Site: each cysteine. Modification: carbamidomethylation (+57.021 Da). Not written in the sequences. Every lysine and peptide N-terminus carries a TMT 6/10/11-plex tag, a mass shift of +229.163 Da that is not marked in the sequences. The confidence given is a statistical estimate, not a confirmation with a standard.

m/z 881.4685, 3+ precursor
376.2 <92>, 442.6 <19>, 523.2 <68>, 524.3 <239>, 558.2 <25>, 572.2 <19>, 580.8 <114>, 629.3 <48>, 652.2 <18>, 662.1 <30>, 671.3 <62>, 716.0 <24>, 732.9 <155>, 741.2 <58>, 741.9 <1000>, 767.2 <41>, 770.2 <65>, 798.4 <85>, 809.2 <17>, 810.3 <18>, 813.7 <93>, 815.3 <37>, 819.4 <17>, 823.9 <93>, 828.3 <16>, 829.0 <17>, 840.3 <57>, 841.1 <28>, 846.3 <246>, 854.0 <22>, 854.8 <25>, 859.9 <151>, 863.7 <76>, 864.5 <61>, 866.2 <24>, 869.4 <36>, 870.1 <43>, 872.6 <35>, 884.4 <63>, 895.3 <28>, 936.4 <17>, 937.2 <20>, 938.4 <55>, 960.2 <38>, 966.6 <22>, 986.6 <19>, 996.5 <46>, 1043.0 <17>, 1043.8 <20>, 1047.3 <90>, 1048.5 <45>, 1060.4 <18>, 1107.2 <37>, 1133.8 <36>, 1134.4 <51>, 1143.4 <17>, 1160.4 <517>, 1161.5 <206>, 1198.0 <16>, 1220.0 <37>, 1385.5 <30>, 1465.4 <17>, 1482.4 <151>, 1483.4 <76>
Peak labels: {"y1": 376.2, "y2": 523.2, "y4": 767.2, "y5": 895.3, "y10": 1482.4, "y10++": 741.9, "y11++": 798.4, "b3": 558.2, "b4": 671.3, "b5": 770.2, "b6": 884.4, "b7": 1047.3, "b7++": 524.3, "b8": 1160.4, "b8++": 580.8, "b12++": 823.9, "b14++": 938.4, "b17++": 1133.8, "y10-H2O++": 732.9, "b7 isotope": 1048.5, "b8 isotope": 1161.5, "y10 isotope": 1483.4}
Matches:
- TNLIVNYLPQNM(ox)TQDEFK [high, 99%]
Chemical formula: C112[13C]8H190N26[15N]2O36S | Matched intensity: 67% | Backbone bonds with an ion: 11 of 17 | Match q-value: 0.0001 | Source protein: ELAV-like protein 3 (Elavl3, Q60900) | Measured neutral mass: 2641.384 Da | Order taken from the database: T1-L3, P9-M12, D15-E16

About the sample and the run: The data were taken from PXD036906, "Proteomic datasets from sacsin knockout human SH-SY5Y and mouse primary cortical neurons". The sample was sourced from Mus musculus. The proteins underwent trypsin digestion. Fragmentation type: CID. Fragment m/z values are accurate only to about 0.5.